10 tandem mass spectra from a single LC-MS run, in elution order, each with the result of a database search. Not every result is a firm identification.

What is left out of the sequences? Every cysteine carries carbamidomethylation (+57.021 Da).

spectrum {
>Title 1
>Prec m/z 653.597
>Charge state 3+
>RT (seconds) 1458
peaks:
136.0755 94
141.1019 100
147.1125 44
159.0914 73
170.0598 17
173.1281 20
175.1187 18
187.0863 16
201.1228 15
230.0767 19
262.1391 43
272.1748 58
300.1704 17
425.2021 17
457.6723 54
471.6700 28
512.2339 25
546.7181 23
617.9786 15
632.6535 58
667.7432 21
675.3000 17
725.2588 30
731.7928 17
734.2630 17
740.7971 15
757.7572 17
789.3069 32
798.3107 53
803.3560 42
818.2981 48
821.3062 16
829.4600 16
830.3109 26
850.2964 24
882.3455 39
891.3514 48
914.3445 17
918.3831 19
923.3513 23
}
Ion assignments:
y1	147.11
y2	262.14
y3	425.20
y4	512.23
y5	675.30
y7	803.36
y8	918.38
y14++	830.31
y15++	923.35
b2	300.17
y14-CH4SO++	798.31
y14-H2O++	821.31
y15-CH4SO++	891.35
y15-H2O++	914.34
a2	272.17
int(DN)	230.08
imm Y	136.08
imm W	159.09
Match: IWDNVM(ox)EVDGAYSYDK with a calcium ion in place of two protons (+37.947 Da) (unlocalised)
Confidence: 90%
Other candidates: none in contention

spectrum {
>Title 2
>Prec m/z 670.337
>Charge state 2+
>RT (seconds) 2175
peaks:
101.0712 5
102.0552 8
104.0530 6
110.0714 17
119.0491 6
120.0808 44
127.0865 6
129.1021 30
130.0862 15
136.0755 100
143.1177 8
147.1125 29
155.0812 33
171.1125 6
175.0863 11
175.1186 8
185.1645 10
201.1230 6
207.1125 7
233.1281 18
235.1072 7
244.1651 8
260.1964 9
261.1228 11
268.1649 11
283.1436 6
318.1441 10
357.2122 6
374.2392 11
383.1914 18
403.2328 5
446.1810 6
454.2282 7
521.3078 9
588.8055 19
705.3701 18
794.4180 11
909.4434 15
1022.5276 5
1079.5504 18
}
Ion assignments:
y1	147.11
y2	260.20
y3	374.24
y4	521.31
y6	794.42
y7	909.44
y8	1022.53
y9	1079.55
y10++	588.81
b2	261.12
b3	318.14
y1-H2O	129.10
y1-NH3	130.09
y3-NH3	357.21
a2	233.13
int(PG-CO)	127.09
int(GL-CO)	143.12
int(PG)	155.08
int(GL)	171.11
int(PGL)	268.16
int(PGLD)	383.19
int(PGLDA)	454.23
imm F	120.08
imm Y	136.08
Match: YPGLDAW(ox)FNLK
Confidence: 75%
Other candidates: something else (confidence 25%)

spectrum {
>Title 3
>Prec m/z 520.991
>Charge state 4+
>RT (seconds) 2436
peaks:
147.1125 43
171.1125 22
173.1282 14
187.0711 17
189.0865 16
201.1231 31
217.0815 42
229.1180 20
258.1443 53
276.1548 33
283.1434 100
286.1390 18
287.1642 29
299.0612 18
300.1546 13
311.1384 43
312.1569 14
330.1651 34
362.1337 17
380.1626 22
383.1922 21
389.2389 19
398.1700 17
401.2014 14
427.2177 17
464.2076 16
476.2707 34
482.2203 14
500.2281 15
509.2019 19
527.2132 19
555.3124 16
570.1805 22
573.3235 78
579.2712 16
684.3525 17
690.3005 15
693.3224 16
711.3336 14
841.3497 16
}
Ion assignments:
y1	147.11
y2	276.15
y3	389.24
y4	476.27
y5	573.32
y5++	287.16
y7	841.35
b2	311.14
b3	398.17
b4	527.21
b6	711.33
y2-H2O	258.14
y5-H2O	555.31
y6-H2O	684.35
b3-H2O	380.16
b4-H2O	509.20
b6-H2O	693.32
a2	283.14
int(AV)	171.11
int(SL-CO)	173.13
int(EG)	187.07
int(SE-CO)	189.09
int(SL)	201.12
int(SE)	217.08
int(VE)	229.12
int(VEG)	286.14
int(AVE)	300.15
int(SEL-H2O)	312.16
int(SEL)	330.17
int(SELA)	401.20
int(EPSL)	427.22
Match: FYSELAVEGLMDEPSLEK with an aluminium ion in place of three protons (+23.958 Da) (unlocalised)
Confidence: 90%
Other candidates: none in contention

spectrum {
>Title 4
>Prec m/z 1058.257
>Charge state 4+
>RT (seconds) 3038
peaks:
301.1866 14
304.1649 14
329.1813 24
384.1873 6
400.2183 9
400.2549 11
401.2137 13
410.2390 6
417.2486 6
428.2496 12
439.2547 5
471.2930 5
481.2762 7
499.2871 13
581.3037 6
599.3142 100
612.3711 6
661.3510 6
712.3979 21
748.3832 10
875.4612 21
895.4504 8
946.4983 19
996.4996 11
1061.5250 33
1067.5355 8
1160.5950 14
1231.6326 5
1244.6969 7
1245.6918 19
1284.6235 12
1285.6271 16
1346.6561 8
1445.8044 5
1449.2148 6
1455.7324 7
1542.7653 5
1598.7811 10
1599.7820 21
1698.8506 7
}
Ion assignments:
y2	304.16
y3	401.21
y5	599.31
y6	712.40
y7	875.46
b4	329.18
y3-NH3	384.19
y5-H2O	581.30
a4	301.19
int(SALQ)	400.22
int(PILD)	439.25
Match: GSALQALECDSNDPNHPAYKPILDLM(ox)DAVDSYIPTPER selected as M+1
Confidence: 50%
Other candidates: something else (confidence 50%)

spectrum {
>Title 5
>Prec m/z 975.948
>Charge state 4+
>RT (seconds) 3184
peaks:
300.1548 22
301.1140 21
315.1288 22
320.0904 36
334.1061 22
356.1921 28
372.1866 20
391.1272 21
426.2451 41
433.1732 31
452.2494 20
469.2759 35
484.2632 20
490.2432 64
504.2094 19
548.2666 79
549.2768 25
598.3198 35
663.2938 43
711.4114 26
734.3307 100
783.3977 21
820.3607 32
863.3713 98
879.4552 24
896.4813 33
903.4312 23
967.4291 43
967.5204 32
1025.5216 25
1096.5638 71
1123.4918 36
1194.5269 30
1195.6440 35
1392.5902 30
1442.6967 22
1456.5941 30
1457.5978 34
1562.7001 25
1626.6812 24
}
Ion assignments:
y5	548.27
y6	663.29
y7	734.33
y8	863.37
y10	1123.49
y11	1194.53
b4	356.19
b5	469.28
b8	783.40
b9	896.48
b10	967.52
b11	1096.56
y3-H2O	372.19
b5-NH3	452.25
b9-NH3	879.46
int(AEV)	300.15
int(NEA)	315.13
Match: AVANINEALAEVVIGMDAYDQAGIDM(diox)AM(ox)IEADGTENK
Confidence: 40%
Other candidates: something else (confidence 60%)

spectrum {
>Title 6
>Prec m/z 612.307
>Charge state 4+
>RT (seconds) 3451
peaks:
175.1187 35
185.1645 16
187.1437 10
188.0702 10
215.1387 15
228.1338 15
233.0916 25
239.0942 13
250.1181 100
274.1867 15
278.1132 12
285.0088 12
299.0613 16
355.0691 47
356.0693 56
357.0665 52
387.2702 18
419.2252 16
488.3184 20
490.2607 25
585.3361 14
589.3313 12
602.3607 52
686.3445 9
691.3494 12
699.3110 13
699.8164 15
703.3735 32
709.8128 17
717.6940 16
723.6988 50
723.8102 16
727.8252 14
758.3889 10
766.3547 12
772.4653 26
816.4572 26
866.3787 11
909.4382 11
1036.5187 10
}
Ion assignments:
y1	175.12
y2	274.19
y3	387.27
y4	488.32
y5	602.36
y7	772.47
y19++	1036.52
b2	278.11
y5-NH3	585.34
a2	250.12
Match: NYPSEFIQTGISAIDGLNTLVR with a potassium ion in place of a proton (+37.956 Da) (unlocalised)
Confidence: 40%
Other candidates: something else (confidence 60%)

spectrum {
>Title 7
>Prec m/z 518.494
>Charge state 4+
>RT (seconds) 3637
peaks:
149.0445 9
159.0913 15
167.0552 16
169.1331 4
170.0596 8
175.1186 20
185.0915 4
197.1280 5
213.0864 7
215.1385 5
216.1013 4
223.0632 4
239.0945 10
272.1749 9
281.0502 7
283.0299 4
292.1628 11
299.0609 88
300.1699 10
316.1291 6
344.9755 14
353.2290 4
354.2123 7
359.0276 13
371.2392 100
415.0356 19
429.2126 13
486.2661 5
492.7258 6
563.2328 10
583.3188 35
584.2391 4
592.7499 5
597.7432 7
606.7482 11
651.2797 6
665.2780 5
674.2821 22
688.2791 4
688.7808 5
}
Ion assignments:
y1	175.12
y3	371.24
y4	486.27
y5	583.32
y5++	292.16
y11++	651.28
b2	300.17
b3	429.21
y3-H2O	353.23
y3-NH3	354.21
y10-H2O++	606.75
a2	272.17
int(PV-CO)	169.13
int(PD-CO)	185.09
int(PV)	197.13
int(PD)	213.09
int(WE)	316.13
imm W	159.09
Match: IWELIDAMDSYIPDPVR with a calcium ion in place of two protons (+37.947 Da); the site is not settled
Confidence: 40%
Other candidates: something else (confidence 60%)

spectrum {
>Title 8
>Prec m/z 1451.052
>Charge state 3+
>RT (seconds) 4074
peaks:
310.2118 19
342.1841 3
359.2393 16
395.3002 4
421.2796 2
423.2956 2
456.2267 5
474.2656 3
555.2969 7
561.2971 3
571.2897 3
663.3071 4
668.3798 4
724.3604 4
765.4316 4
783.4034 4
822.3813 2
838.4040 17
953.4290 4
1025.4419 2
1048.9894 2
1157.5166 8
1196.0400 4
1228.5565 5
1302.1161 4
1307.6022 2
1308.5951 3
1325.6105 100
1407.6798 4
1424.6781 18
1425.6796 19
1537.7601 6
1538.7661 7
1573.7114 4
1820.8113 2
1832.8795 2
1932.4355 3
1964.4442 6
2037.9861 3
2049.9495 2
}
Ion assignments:
y3	359.24
y4	474.27
y5	561.30
y6	724.36
y7	838.40
y8	953.43
y10	1157.52
y11	1228.56
y12	1325.61
y12++	663.31
y13	1424.68
y14	1537.76
b3	310.21
b4	423.30
y12-H2O	1307.60
a4	395.30
int(PLM)	342.18
int(LPIP)	421.28
int(PLMN)	456.23
int(PLMNV)	555.30
int(PLMNVI)	668.38
y12-H2O M+1	1308.60
y13 M+1	1425.68
y14 M+1	1538.77
Match: VLPIPLMNVIN(deam)GGVHADSGLDFQEFM(ox)IVPAGFDNYSDALR selected as M+2
Confidence: 30%
Other candidates: VLPIPLM(ox)NVINGGVHADSGLDFQEFMIVPAGFDNYSDALR selected as M+3 (confidence 30%); VLPIPLMNVINGGVHADSGLDFQEFM(ox)IVPAGFDNYSDALR selected as M+3 (confidence 15%); VLPIPLMN(deam)VINGGVHADSGLDFQEFM(ox)IVPAGFDNYSDALR selected as M+2 (confidence 5%); something else (confidence 20%)

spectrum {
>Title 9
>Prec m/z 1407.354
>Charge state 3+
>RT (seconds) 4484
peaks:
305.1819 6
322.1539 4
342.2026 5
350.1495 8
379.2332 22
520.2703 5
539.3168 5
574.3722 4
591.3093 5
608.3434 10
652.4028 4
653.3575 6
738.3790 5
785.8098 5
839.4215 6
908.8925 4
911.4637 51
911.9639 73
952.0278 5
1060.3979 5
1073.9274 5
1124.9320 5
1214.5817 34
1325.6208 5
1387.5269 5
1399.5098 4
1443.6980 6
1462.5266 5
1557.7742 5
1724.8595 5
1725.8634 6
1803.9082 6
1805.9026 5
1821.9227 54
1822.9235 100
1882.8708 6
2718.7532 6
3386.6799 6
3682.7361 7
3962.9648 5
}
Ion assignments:
y3	305.18
y5	520.27
y6	591.31
y7	738.38
y8	839.42
y11	1214.58
y13	1443.70
y16	1724.86
y17	1821.92
y17++	911.46
b2	350.15
b8	1060.40
y12-NH3	1325.62
y17-H2O	1803.91
b11-NH3	1387.53
a2	322.15
int(IVE)	342.20
int(LPPA)	379.23
int(PSLIQ)	539.32
int(PPAITQ)	608.34
int(PSLIQI)	652.40
y17++ M+1	911.96
y16 M+1	1725.86
y17 M+1	1822.92
Match: YWTDMDFTTENPSLIQIVELPPAITQPMFTFANTGTK selected as M+2
Confidence: 70%
Other candidates: YWTDMDFTTEN(deam)PSLIQIVELPPAITQPMFTFANTGTK selected as M+1 (confidence 15%); something else (confidence 15%)

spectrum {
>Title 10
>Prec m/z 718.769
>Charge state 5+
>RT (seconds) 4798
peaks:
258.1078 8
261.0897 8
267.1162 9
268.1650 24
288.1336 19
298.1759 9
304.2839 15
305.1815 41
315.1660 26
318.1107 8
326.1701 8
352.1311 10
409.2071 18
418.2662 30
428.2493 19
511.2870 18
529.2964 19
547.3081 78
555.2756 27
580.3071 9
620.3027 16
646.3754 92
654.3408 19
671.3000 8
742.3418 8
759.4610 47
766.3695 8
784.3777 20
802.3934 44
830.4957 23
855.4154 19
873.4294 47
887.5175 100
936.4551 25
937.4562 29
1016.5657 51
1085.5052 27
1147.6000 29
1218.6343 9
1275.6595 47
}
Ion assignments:
y3	305.18
y4	418.27
y5	547.31
y6	646.38
y7	759.46
y8	830.50
y9	887.52
y10	1016.57
y11	1147.60
y12	1218.63
y13	1275.66
b5	428.25
b6	529.30
b9	802.39
b10	873.43
b12	1085.51
b3-H2O	268.17
b6-H2O	511.29
b9-H2O	784.38
b10-H2O	855.42
int(GEA)	258.11
int(ME)	261.09
int(TW)	288.13
int(TAAA)	315.17
int(MEG)	318.11
int(PDI)	326.17
int(PDITQ)	555.28
int(PDITQV)	654.34
Match: ITAAATSGEAPDITQVGSTWTAAIGAMEGALVELTGK selected as M+1
Confidence: 90%
Other candidates: none in contention
Theoretical neutral mass: 3587.8029 Da | Matched intensity: 85% | Bonds covered: 16 of 36 | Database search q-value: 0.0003

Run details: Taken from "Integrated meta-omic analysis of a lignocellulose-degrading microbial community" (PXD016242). Sample conditions: organism: SEM1b microbial consortium (Ruminiclostridium thermocellum, Coprothermobacter proteolyticus, Methanothermobacter thermautotrophicus and others); material: cells from culture; medium: spruce cellulose medium; time: 18 h. The enzyme used for digestion was trypsin. The measurements used Q Exactive as the mass spectrometer and HCD for fragmentation.